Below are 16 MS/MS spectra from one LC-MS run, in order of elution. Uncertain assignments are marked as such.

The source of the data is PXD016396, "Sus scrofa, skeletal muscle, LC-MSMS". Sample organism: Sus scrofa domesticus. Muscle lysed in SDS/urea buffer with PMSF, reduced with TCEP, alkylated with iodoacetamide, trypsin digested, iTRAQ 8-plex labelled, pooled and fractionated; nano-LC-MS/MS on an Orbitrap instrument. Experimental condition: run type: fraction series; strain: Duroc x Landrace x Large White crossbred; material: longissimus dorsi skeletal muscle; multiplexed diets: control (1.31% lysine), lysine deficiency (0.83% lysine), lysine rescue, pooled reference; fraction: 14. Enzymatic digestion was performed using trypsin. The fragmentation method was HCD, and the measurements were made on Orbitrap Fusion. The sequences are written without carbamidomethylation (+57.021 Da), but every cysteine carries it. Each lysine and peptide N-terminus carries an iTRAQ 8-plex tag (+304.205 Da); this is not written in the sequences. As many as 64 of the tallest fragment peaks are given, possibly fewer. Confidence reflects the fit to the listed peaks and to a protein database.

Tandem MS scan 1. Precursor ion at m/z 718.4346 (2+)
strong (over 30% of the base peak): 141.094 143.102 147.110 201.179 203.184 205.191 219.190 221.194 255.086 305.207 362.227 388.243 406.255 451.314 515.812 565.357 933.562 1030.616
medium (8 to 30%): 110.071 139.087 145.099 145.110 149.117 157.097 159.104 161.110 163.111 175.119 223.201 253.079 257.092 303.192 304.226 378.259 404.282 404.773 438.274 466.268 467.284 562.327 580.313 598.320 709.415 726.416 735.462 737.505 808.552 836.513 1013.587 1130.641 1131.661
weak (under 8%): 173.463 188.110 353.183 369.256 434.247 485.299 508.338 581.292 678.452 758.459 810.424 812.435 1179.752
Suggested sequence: TPPTGINK
ID confidence: 99%
Formula: C50[13C]14H110N16[15N]2O18
Monoisotopic mass: 1434.8656 Da
Matched intensity: 27%
Assignments: {"353.18": "int. PPTG", "378.26": "a1", "406.26": "b1", "451.31": "y1", "467.28": "y6²⁺", "485.30": "b2-H2O", "515.81": "y7²⁺", "565.36": "y2", "735.46": "y4", "836.51": "y5", "933.56": "y6", "1013.59": "y7-NH3", "1030.62": "y7"}

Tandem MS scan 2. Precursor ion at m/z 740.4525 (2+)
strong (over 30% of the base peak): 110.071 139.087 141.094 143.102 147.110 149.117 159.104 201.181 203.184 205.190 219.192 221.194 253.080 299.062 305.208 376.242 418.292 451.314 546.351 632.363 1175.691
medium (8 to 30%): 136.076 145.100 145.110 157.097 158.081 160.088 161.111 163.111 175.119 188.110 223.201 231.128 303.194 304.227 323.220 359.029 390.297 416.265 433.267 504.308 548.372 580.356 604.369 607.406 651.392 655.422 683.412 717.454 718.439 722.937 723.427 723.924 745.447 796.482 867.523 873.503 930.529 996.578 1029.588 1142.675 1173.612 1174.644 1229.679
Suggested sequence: AGAQIQGVK
ID confidence: 99%
Formula: C51[13C]14H114N18[15N]2O18
Monoisotopic mass: 1478.9030 Da
Matched intensity: 20%
Assignments: {"376.24": "b1", "416.27": "y5-NH3²⁺", "433.27": "b2", "451.31": "y1", "504.31": "b3", "604.37": "a4", "607.41": "y3", "632.36": "b4", "717.45": "y4-H2O", "718.44": "y4-NH3", "745.45": "b5", "873.50": "b6", "930.53": "b7", "1029.59": "b8"}

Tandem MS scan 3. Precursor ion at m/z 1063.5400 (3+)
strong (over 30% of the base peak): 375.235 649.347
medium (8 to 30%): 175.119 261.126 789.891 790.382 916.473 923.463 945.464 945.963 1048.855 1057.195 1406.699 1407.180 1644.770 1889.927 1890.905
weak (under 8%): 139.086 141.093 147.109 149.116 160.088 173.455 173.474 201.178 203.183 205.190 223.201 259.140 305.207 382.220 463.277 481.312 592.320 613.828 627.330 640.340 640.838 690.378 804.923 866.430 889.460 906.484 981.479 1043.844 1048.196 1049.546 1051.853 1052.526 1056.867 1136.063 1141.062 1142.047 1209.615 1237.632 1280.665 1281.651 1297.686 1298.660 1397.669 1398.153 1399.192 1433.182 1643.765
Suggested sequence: ASEASRPMMAQNPVDAPGRPEVTDVTR via the M+2 peak
ID confidence: 90%
Formula: C125[13C]7H220N41[15N]O45S2
Monoisotopic mass: 3185.5864 Da
Matched intensity: 65%
Assignments: {"175.12": "y1", "259.14": "y2-NH3", "375.24": "y3", "382.22": "int. APGR", "463.28": "b2", "592.32": "b3", "613.83": "y11²⁺", "640.34": "y12-H2O²⁺", "640.84": "y12-NH3²⁺", "649.35": "y12²⁺", "690.38": "y6", "789.89": "b12²⁺", "804.92": "y15²⁺", "889.46": "b6-NH3", "906.48": "b6", "916.47": "y8", "945.46": "b15²⁺", "945.96": "b15²⁺+i", "1056.87": "prec-H2O³⁺", "1057.20": "prec-NH3³⁺", "1136.06": "b19²⁺", "1141.06": "y21²⁺", "1209.62": "y11-NH3", "1280.67": "y12-NH3", "1297.69": "y12", "1298.66": "b22²⁺", "1397.67": "b24-H2O²⁺", "1398.15": "b24-NH3²⁺", "1406.70": "b24²⁺", "1889.93": "b15"}

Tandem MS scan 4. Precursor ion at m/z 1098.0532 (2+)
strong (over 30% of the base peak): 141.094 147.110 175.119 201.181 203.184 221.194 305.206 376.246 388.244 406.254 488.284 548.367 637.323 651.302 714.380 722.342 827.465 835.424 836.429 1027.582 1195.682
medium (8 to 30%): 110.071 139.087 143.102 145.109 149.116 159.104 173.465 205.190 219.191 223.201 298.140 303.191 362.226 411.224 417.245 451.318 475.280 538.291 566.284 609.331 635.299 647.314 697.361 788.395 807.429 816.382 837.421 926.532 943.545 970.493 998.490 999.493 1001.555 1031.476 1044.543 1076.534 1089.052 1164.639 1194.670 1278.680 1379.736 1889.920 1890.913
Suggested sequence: no confident match

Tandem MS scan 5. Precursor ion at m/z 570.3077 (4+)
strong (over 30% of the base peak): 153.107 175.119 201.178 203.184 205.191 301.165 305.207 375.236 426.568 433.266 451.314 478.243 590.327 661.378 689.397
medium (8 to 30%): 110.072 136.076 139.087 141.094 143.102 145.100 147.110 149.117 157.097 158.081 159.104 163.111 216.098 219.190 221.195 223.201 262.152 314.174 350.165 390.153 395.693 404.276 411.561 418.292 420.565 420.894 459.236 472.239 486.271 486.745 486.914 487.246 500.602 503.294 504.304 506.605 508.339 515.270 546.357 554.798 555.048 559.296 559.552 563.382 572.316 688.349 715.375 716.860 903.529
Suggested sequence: QLDEKDTLVSQLSR, carrying a calcium ion in place of two protons (+37.947 Da) at an undetermined site
ID confidence: 90%
Assignments: {"175.12": "y1", "262.15": "y2", "375.24": "y3", "486.27": "y4-NH3", "503.29": "y4", "546.36": "b2", "572.32": "y5-H2O", "590.33": "y5", "688.35": "b6²⁺", "689.40": "y6", "903.53": "y8"}

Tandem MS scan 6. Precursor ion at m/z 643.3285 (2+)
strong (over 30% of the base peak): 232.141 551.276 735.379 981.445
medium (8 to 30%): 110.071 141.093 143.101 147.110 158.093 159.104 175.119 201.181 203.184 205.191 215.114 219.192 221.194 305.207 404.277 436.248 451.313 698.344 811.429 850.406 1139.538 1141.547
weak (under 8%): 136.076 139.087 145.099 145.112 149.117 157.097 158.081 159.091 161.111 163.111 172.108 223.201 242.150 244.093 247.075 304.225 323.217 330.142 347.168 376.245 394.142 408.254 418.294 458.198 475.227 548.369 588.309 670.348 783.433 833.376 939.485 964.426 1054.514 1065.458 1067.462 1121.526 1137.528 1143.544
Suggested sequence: MDFLQDGR
ID confidence: 99%
Formula: C48[13C]7H88N15[15N]O17S
Monoisotopic mass: 1284.6439 Da
Matched intensity: 50%
Assignments: {"158.09": "y1-NH3", "175.12": "y1", "215.11": "y2-NH3", "232.14": "y2", "242.15": "int. LQ", "244.09": "int. QD", "330.14": "y3-NH3", "347.17": "y3", "408.25": "a1", "436.25": "b1", "458.20": "y4-NH3", "475.23": "y4", "551.28": "b2", "588.31": "y5", "670.35": "a3", "698.34": "b3", "735.38": "y6", "783.43": "a4", "811.43": "b4", "833.38": "y7-NH3", "850.41": "y7", "939.49": "b5", "1054.51": "b6"}

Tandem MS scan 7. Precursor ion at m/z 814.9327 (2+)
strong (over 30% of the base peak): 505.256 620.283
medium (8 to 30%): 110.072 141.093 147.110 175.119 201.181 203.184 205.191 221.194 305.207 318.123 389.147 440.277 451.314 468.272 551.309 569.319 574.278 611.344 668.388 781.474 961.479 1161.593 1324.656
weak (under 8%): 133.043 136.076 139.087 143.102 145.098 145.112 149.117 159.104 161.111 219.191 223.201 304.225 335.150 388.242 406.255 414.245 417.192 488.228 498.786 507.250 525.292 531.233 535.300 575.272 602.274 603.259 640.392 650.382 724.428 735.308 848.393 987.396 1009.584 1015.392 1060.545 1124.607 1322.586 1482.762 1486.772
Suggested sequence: YTVILDN(deam)AVCR
ID confidence: 99%
Formula: C64[13C]7H117N18[15N]O22S
Monoisotopic mass: 1627.8546 Da
Matched intensity: 58%
Assignments: {"133.04": "C(cam) immonium", "136.08": "Y immonium", "175.12": "y1", "318.12": "y2-NH3", "335.15": "y2", "417.19": "y3-NH3", "440.28": "a1", "468.27": "b1", "488.23": "y4-NH3", "505.26": "y4", "551.31": "b2-H2O", "569.32": "b2", "603.26": "y5-NH3", "620.28": "y5", "640.39": "a3", "650.38": "b3-H2O", "668.39": "b3", "735.31": "y6", "781.47": "b4", "848.39": "y7", "961.48": "y8", "1009.58": "b6", "1060.55": "y9", "1124.61": "b7", "1161.59": "y10"}

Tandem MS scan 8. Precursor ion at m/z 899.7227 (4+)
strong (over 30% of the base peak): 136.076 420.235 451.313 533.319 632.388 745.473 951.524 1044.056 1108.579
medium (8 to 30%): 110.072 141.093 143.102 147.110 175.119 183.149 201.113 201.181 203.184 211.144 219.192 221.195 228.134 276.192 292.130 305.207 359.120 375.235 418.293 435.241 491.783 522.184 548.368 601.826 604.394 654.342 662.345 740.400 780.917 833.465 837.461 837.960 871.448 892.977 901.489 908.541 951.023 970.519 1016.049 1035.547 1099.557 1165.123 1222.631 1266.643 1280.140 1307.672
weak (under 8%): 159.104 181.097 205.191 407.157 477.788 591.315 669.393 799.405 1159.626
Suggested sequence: DLVIYQDDLEGEVQIPRPPTNVHASEISR via the M+1 peak
ID confidence: 50%
Competing matches: DIVIYQDDLEGEVQIPRPPTNVHASEISR via the M+1 peak [50%]
Assignments, assuming the first: {"110.07": "H immonium", "136.08": "Y immonium", "175.12": "y1", "183.15": "int. IP-CO", "211.14": "int. IP", "228.13": "int. VQ", "292.13": "int. YQ", "359.12": "int. QDD", "375.24": "y3", "407.16": "int. YQD", "420.24": "b1", "522.18": "int. YQDD", "533.32": "b2", "591.32": "y5", "604.39": "a3", "632.39": "b3", "654.34": "y12²⁺", "662.35": "y6", "745.47": "b4", "780.92": "y14²⁺", "799.41": "y7", "837.46": "y15²⁺", "837.96": "y15²⁺+i", "892.98": "y16-NH3²⁺", "901.49": "y16²⁺", "908.54": "b5", "951.02": "y17²⁺", "951.52": "y17²⁺+i", "1035.55": "y19-NH3²⁺", "1044.06": "y19²⁺", "1099.56": "y20-H2O²⁺", "1108.58": "y20²⁺", "1165.12": "y21²⁺", "1222.63": "y22²⁺", "1266.64": "b8", "1280.14": "y23²⁺", "1307.67": "y12"}

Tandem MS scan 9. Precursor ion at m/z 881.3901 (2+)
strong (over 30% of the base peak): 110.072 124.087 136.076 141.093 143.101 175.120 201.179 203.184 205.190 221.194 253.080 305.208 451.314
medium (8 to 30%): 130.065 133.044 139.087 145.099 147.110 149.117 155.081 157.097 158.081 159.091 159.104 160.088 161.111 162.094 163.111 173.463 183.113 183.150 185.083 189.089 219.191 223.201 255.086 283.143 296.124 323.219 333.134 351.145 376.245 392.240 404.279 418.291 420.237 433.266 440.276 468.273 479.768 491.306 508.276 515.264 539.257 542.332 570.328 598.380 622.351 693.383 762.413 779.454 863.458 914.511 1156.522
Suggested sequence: SVMASCSEYFYN
ID confidence: 60%
Assignments: {"133.04": "C(cam) immonium", "136.08": "Y immonium", "296.12": "y2", "305.21": "intact tag", "392.24": "b1", "491.31": "b2", "622.35": "b3", "693.38": "b4", "762.41": "b5-H2O", "1156.52": "b8"}

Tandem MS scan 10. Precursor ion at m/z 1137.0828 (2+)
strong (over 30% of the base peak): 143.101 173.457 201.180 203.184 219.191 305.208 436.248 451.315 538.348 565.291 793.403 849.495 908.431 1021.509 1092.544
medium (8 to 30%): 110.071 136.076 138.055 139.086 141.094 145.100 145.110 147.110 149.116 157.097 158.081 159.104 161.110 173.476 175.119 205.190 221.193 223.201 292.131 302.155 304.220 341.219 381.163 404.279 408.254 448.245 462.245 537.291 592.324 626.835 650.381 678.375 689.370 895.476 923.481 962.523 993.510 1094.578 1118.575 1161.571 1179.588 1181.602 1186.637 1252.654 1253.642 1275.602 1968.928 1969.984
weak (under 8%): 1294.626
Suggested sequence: MEIDDLASNME(-h2o)TVSK
ID confidence: 50%
Competing matches: MEIDDLASNMET(-h2o)VSK [35%]
Assignments, assuming the first: {"408.25": "a1", "436.25": "b1", "451.32": "y1", "537.29": "a2", "538.35": "y2", "565.29": "b2", "626.84": "y9²⁺", "650.38": "a3", "678.38": "b3", "793.40": "b4", "849.50": "y5", "908.43": "b5", "962.52": "y6-H2O", "1021.51": "b6", "1092.54": "b7", "1094.58": "y7", "1161.57": "b8-H2O", "1179.59": "b8", "1181.60": "y8", "1252.65": "y9", "1275.60": "b9-H2O"}

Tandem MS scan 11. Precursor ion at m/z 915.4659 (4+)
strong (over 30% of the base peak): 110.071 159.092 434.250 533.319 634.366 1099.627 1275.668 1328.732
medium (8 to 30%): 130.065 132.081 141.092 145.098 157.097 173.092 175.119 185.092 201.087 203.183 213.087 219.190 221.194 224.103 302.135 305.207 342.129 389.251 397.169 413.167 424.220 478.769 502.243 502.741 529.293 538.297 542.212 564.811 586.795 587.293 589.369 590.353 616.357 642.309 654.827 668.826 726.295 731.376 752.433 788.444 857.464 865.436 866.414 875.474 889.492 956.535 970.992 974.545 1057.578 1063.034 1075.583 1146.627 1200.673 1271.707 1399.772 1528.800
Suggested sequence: EVTPGSVTAEWAPSPDEAEAGATPLHYTVLTR via the M+2 peak
ID confidence: 99%
Formula: C155[13C]7H250N41[15N]O54
Monoisotopic mass: 3655.8313 Da
Matched intensity: 76%
Assignments: {"110.07": "H immonium", "145.10": "int. TA-CO", "157.10": "int. PS-CO", "159.09": "W immonium", "173.09": "int. TA", "175.12": "y1", "185.09": "int. PS", "201.09": "int. AE", "213.09": "int. PD", "302.14": "int. TAE", "342.13": "int. PDE", "389.25": "y3", "397.17": "int. PSPD", "413.17": "int. PDEA", "434.25": "b1", "533.32": "b2", "542.21": "int. PDEAE", "589.37": "y5", "616.36": "b3-H2O", "634.37": "b3", "752.43": "y6", "788.44": "b5", "857.46": "b6-H2O", "875.47": "b6", "889.49": "y7", "956.54": "b7-H2O", "970.99": "y18²⁺", "974.55": "b7", "1057.58": "b8-H2O", "1063.03": "y20²⁺", "1075.58": "b8", "1099.63": "y9", "1146.63": "b9", "1200.67": "y10", "1271.71": "y11", "1275.67": "b10", "1328.73": "y12", "1399.77": "y13", "1528.80": "y14"}

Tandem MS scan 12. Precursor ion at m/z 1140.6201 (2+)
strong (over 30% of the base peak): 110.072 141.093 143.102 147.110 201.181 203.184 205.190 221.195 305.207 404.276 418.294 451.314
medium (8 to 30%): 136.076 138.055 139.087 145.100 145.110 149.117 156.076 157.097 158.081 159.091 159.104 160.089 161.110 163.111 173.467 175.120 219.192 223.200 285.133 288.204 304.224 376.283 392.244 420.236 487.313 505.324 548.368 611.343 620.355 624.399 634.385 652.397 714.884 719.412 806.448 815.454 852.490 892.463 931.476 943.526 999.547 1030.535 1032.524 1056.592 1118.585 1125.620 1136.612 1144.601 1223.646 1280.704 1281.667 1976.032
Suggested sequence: VTFYQLSHFLQCK via the M+1 peak
ID confidence: 99%
Formula: C92[13C]14H163N25[15N]2O26S
Monoisotopic mass: 2278.2394 Da
Matched intensity: 35%
Assignments: {"110.07": "H immonium", "136.08": "Y immonium", "376.28": "a1", "404.28": "b1", "451.31": "y1", "487.31": "b2-H2O", "505.32": "b2", "611.34": "y2", "624.40": "a3", "634.39": "b3-H2O", "652.40": "b3", "815.45": "b4", "852.49": "y4", "943.53": "b5", "999.55": "y5", "1056.59": "b6", "1125.62": "b7-H2O", "1136.61": "y6", "1223.65": "y7", "1280.70": "b8"}

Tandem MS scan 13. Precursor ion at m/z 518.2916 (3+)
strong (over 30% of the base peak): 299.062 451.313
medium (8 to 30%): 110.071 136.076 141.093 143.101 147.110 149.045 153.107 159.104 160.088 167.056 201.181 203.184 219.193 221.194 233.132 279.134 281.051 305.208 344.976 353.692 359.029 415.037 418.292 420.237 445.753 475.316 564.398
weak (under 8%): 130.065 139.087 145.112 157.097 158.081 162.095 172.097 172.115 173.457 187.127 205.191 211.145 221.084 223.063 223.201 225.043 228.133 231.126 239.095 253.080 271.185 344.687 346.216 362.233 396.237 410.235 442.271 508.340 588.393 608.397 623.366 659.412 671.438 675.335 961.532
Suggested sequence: HYTIAALLSPY
ID confidence: 65%
Assignments: {"110.07": "H immonium", "136.08": "Y immonium", "279.13": "y2", "344.69": "b3-H2O²⁺", "353.69": "b3²⁺", "410.24": "b4²⁺", "442.27": "b1", "445.75": "b5²⁺", "961.53": "b6"}

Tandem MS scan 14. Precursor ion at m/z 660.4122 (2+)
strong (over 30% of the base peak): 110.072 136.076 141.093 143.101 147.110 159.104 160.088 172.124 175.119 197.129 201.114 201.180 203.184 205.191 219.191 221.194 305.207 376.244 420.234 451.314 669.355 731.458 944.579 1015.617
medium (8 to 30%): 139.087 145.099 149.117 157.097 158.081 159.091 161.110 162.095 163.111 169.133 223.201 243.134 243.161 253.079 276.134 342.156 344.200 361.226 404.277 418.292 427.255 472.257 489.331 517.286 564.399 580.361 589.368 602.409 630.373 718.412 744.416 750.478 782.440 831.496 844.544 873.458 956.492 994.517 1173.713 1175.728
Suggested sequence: AILELITSR
ID confidence: 99%
Formula: C52[13C]7H106N15[15N]O17
Monoisotopic mass: 1318.8127 Da
Matched intensity: 16%
Assignments: {"175.12": "y1", "376.24": "b1", "489.33": "b2", "589.37": "y5", "602.41": "b3", "718.41": "y6", "731.46": "b4", "831.50": "y7", "844.54": "b5", "944.58": "y8"}

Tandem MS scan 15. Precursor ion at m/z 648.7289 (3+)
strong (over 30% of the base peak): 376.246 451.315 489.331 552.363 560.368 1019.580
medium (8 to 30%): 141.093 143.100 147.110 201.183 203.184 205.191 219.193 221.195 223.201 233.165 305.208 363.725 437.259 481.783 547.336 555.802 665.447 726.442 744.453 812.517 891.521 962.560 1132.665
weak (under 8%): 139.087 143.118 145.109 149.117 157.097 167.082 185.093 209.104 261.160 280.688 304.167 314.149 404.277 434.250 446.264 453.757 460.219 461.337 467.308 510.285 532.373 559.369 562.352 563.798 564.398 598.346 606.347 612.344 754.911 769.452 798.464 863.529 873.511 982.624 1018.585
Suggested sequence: AIAPSFAGIFLTK
ID confidence: 99%
Formula: C79[13C]14H150N20[15N]2O22
Monoisotopic mass: 1943.1705 Da
Matched intensity: 66%
Assignments: {"157.10": "int. PS-CO", "167.08": "int. PS-H2O", "185.09": "int. PS", "233.17": "int. IF-CO", "261.16": "int. IF", "376.25": "b1", "451.32": "y1", "460.22": "int. PSFAG", "461.34": "a2", "489.33": "b2", "532.37": "a3", "552.36": "y2", "560.37": "b3", "665.45": "y3", "726.44": "b5-H2O", "744.45": "b5", "812.52": "y4", "863.53": "a6", "873.51": "b6-H2O", "891.52": "b6", "962.56": "b7", "982.62": "y6", "1019.58": "b8", "1132.67": "b9"}

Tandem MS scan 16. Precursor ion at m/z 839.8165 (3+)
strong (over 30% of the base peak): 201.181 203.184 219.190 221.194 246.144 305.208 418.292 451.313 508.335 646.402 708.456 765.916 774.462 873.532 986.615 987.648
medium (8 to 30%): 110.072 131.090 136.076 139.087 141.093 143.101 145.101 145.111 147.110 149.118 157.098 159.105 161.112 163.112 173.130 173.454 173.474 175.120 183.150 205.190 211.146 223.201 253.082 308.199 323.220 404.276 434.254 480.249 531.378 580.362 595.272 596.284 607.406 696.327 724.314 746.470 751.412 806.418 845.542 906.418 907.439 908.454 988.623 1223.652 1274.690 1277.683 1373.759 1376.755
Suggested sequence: LLDQVIPPIGDDEVTVGK via the M+1 peak
ID confidence: 99%
Formula: C99[13C]14H190N26[15N]2O35
Monoisotopic mass: 2515.4359 Da
Matched intensity: 45%
Assignments: {"157.10": "int. VG", "418.29": "b1", "451.31": "y1", "508.34": "y2", "531.38": "b2", "595.27": "int. PPIGDD", "607.41": "y3", "646.40": "b3", "708.46": "y4", "746.47": "a4", "765.92": "y12²⁺", "774.46": "b4", "845.54": "a5", "873.53": "b5", "986.62": "b6", "1223.65": "y9"}